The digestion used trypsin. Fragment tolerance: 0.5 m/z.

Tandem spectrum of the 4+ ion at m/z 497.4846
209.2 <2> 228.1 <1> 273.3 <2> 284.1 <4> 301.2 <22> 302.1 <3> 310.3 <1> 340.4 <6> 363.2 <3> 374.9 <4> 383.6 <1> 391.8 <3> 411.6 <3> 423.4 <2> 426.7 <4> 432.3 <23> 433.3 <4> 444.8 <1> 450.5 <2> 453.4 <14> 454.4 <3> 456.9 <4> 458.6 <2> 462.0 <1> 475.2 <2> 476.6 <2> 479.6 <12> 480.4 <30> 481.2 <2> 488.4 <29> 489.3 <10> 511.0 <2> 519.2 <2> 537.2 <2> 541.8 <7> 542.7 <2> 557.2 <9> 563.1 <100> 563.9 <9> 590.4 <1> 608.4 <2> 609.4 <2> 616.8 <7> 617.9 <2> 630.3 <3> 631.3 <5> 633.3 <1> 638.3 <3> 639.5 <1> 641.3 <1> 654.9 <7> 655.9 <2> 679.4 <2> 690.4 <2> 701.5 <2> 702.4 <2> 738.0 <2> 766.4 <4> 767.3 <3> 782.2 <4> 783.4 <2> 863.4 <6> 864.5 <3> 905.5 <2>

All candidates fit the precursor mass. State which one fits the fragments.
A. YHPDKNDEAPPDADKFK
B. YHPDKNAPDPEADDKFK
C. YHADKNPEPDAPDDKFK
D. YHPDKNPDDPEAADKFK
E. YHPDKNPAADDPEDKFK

The answer is D.

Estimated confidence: near certain
Labelled peaks: y4 at 537.2, y6 +AA at 679.4, y8^2 +PE at 453.4, y11^2 +PDD at 616.8, y13^2 +KN at 738.0, y15^3 +PD at 563.1, b2 +YH at 301.2, b9^2 at 541.8, b11^2 +PE at 654.9, b12^2 +A at 690.4, y15-H2O^3 at 557.2